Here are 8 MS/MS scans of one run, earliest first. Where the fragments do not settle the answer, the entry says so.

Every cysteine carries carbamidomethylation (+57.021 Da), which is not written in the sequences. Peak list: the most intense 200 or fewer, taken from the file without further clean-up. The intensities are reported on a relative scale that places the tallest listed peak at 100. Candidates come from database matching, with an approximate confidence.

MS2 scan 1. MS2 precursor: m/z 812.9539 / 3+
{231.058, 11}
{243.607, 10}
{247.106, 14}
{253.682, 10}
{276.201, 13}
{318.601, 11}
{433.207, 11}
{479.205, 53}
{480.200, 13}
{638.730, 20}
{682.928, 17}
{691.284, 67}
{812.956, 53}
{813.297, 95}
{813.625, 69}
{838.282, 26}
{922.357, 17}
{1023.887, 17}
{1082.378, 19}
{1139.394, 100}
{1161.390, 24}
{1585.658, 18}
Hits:
1. DDCSSHCDLAHGCCAPDGSCR | probable
Protein's organism: Homo sapiens
Ion assignments:
231.058,b_2
479.205,y_4
638.730,y_11++
682.928,y_18+++
691.284,y_6
812.956,parent+++
813.297,parent+++ iso1
813.625,parent+++ iso2
838.282,b_14++
922.357,y_8
1023.887,y_18++
1082.378,y_9
1139.394,y_10
1161.390,b_10

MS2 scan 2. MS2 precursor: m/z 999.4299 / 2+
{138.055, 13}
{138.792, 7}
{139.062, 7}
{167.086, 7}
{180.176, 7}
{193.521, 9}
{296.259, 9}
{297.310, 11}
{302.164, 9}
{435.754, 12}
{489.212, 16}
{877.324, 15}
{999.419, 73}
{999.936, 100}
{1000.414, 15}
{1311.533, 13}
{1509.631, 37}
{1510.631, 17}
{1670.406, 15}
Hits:
1. KEACPTGLYTHSGECCK | uncertain
Ion assignments:
489.212,b_4
877.324,y_7
1311.533,y_11
1509.631,y_13
1510.631,y_13 iso1

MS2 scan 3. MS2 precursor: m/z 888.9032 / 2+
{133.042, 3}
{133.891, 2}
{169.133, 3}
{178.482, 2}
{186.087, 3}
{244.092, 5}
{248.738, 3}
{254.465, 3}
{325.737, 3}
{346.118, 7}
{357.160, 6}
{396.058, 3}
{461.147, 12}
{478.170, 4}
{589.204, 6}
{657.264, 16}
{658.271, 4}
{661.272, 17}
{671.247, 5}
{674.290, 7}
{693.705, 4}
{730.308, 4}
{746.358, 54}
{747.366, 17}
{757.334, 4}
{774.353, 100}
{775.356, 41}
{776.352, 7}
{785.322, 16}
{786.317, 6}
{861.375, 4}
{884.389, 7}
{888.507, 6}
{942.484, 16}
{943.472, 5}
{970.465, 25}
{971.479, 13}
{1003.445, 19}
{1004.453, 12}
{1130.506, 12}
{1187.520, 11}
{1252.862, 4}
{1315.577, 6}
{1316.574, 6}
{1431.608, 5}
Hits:
1. RQECSIPVCGQDQVT | probable
Protein's organism: Homo sapiens
Ion assignments:
133.042,C(cam) immonium
186.087,GQ internal
244.092,QD internal
346.118,CGQ internal
357.160,PVC internal
657.264,PVCGQD internal
658.271,PVCGQD internal iso1
661.272,b_5
746.358,a_6
747.366,a_6 iso1
757.334,b_6-NH3
774.353,b_6
775.356,b_6 iso1
970.465,b_8
1003.445,y_9
1004.453,y_9 iso1
1130.506,b_9
1187.520,b_10
1315.577,b_11
1316.574,b_11 iso1

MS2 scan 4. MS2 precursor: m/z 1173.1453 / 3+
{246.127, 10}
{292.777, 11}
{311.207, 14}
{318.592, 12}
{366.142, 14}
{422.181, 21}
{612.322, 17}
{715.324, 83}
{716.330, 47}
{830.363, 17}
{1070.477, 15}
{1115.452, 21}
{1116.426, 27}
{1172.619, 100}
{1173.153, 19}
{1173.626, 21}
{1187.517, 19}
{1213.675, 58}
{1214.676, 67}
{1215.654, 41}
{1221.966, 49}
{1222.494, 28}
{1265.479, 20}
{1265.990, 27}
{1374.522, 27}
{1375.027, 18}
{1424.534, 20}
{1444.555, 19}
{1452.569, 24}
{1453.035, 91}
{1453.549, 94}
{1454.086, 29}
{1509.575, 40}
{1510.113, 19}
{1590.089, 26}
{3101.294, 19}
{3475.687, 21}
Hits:
1. AGPLCLGTGCSPDN(+0.98)GGCEHECVEEVDGHVSCR via the M+1 peak | uncertain
2. AGPLCLGTGCSPDNGGCEHECVEEVDGHVSCR via the M+2 peak | uncertain
Deamidation and a 13C precursor both add about 1 Da.
Protein's organism: Homo sapiens
Ion assignments (top candidate):
422.181,y_3
612.322,b_6
715.324,y_6
716.330,y_6 iso1
830.363,y_7
1187.517,y_10
1221.966,y_21++
1265.479,y_22++
1265.990,y_22++ iso1
1424.534,y_25++
1444.555,y_26-NH3++
1453.035,y_26++
1453.549,y_26++ iso1
1509.575,y_27++

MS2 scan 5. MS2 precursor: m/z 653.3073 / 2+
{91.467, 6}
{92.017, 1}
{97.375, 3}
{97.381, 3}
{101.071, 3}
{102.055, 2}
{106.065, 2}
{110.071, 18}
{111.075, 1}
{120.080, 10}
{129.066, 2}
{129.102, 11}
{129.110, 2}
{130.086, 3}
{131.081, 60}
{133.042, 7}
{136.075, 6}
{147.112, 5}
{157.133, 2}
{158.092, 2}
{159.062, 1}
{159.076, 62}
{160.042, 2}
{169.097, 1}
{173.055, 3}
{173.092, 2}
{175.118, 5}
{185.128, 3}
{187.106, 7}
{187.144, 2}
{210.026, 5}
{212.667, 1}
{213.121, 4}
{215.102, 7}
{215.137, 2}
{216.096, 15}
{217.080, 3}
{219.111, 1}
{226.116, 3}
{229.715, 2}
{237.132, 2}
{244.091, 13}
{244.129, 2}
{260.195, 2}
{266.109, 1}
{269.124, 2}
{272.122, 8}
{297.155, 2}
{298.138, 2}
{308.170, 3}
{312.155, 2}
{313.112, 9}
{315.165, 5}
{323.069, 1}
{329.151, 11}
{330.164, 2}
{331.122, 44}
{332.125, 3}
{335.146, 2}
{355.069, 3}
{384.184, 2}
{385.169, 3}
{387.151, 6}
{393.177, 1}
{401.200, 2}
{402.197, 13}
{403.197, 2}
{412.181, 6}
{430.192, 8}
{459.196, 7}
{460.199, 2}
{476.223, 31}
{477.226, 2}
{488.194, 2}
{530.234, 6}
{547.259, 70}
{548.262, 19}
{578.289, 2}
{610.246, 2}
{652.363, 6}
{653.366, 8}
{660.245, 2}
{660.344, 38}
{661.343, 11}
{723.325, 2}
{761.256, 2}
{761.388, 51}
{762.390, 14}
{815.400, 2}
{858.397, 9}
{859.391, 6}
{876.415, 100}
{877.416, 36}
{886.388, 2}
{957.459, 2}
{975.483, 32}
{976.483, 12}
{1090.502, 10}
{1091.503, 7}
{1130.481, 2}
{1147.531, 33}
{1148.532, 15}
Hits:
1. SAGDVDTLAFD(-18.01)GR | probable
Protein's organism: Homo sapiens
Ion assignments:
101.071,AG-CO internal
120.080,F immonium
129.066,AG internal
131.081,a_2
157.133,LA-CO internal
158.092,y_1-NH3
159.076,b_2
173.055,GD internal
175.118,y_1
185.128,LA internal
187.106,DV-CO internal
187.144,TL-CO internal
215.102,DV internal
215.137,TL internal
216.096,b_3
217.080,DT internal
219.111,AF internal
244.091,AGD internal
272.122,GDV internal
312.155,DTL-H2O internal
313.112,b_4-H2O
329.151,y_3
330.164,DTL internal
331.122,b_4
332.125,b_4 iso1
387.151,GDVD internal
401.200,DTLA internal
402.197,a_5
403.197,a_5 iso1
412.181,b_5-H2O
430.192,b_5
459.196,y_4-NH3
460.199,y_4-NH3 iso1
476.223,y_4
477.226,y_4 iso1
530.234,y_5-NH3
547.259,y_5
548.262,y_5 iso1
660.344,y_6
661.343,y_6 iso1
761.388,y_7
762.390,y_7 iso1
858.397,y_8-H2O
876.415,y_8
877.416,y_8 iso1
975.483,y_9
976.483,y_9 iso1
1090.502,y_10
1091.503,y_10 iso1
1147.531,y_11
1148.532,y_11 iso1

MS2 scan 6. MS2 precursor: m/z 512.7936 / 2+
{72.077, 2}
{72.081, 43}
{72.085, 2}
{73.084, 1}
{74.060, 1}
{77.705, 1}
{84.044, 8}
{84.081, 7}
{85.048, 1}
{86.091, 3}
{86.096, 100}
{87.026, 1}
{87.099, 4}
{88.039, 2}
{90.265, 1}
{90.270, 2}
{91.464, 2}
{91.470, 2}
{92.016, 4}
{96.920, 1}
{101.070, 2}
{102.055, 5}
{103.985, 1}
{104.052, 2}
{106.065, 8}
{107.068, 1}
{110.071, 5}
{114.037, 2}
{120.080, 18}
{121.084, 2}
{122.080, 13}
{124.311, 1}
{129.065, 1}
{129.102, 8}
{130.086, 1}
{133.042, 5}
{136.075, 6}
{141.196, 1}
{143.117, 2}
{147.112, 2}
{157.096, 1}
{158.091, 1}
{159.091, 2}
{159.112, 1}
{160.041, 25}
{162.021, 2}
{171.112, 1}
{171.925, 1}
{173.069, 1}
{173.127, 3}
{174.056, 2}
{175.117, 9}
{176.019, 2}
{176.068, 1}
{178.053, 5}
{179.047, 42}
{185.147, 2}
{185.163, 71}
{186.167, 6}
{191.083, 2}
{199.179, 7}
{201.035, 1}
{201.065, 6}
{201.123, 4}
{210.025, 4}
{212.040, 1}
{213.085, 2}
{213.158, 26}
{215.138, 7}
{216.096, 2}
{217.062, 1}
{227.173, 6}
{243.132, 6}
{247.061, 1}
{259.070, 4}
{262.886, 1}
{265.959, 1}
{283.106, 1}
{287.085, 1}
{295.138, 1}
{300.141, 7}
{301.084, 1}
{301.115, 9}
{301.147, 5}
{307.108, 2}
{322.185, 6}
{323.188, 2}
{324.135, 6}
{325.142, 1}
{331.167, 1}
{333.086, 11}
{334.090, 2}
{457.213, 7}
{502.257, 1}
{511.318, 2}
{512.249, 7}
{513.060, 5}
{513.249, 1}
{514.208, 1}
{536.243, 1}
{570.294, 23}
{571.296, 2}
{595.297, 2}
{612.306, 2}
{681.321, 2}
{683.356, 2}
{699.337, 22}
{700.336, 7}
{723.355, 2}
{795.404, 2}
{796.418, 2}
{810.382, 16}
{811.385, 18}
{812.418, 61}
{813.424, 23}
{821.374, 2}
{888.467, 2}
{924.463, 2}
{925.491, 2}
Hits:
1. VILEID(-18.01)NAR | probable
Ion assignments:
72.081,V immonium
73.084,V immonium iso1
84.044,E-H2O immonium
85.048,E-H2O immonium iso1
86.096,L/I immonium
87.099,L/I immonium iso1
102.055,E immonium
158.091,y_1-NH3
175.117,y_1
185.163,a_2
186.167,a_2 iso1
199.179,IL-CO internal
213.158,b_2
215.138,LE-CO internal
227.173,IL internal
243.132,LE internal
457.213,y_4
570.294,y_5
571.296,y_5 iso1
681.321,y_6-H2O
699.337,y_6
700.336,y_6 iso1
812.418,y_7
813.424,y_7 iso1

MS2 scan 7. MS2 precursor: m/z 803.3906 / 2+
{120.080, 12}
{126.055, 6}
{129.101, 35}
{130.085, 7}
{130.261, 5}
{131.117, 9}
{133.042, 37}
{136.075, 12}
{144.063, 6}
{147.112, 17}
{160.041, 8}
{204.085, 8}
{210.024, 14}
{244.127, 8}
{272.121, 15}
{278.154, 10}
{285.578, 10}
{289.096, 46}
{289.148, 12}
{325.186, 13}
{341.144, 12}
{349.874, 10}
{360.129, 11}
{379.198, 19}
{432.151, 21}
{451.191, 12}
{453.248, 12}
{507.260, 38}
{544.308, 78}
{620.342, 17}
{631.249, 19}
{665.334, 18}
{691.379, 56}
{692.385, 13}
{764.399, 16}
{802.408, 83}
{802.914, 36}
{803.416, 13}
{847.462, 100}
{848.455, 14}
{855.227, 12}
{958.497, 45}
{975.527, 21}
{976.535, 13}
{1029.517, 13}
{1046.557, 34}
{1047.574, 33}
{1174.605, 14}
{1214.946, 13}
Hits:
1. (+43.01)-DLCQAQGVALQTMK | favoured
Ion assignments:
129.101,y_1-H2O
130.085,y_1-NH3
133.042,C(cam) immonium
147.112,y_1
244.127,a_2
272.121,b_2
278.154,y_2
289.096,CQ internal
360.129,CQA internal
379.198,y_3
432.151,b_3
507.260,y_4
620.342,y_5
631.249,b_5
691.379,y_6
692.385,y_6 iso1
847.462,y_8
958.497,y_9-NH3
975.527,y_9
976.535,y_9 iso1
1029.517,y_10-NH3
1046.557,y_10
1174.605,y_11

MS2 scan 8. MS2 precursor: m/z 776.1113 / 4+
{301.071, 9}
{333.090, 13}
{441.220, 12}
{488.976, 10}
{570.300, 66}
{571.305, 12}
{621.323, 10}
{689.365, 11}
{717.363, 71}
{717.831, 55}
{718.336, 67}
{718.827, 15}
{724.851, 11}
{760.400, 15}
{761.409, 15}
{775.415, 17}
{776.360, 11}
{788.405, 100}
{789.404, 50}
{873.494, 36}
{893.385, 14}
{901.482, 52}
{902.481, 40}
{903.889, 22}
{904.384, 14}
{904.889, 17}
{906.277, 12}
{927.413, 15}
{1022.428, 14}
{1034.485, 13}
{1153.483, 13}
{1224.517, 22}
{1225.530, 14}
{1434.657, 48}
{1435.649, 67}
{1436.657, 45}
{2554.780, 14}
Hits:
1. RGENLFAITDEGM(+15.99)DVPLAMEEWHHER via the M+3 peak | probable
Protein's organism: Homo sapiens
Ion assignments:
441.220,y_3
570.300,b_5
571.305,b_5 iso1
717.363,b_6
717.831,y_11++
718.336,y_11++ iso1
788.405,b_7
789.404,b_7 iso1
873.494,a_8
893.385,y_6
901.482,b_8
902.481,b_8 iso1
1022.428,y_7
1153.483,y_8
1224.517,y_9
1225.530,y_9 iso1
1434.657,y_11
1435.649,y_11 iso1
1436.657,y_11 iso2

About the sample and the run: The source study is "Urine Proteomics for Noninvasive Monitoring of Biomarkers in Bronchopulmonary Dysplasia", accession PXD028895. This sample is of Homo sapiens origin. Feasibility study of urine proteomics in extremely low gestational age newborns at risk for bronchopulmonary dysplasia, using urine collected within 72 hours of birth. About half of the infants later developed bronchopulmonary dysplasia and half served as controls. Sample details: material: urine; time: within 72 hours of birth; extract: MStern Blotting tryptic digest. Protein digestion was performed with trypsin. The instrument was Q Exactive, and the fragmentation method was HCD.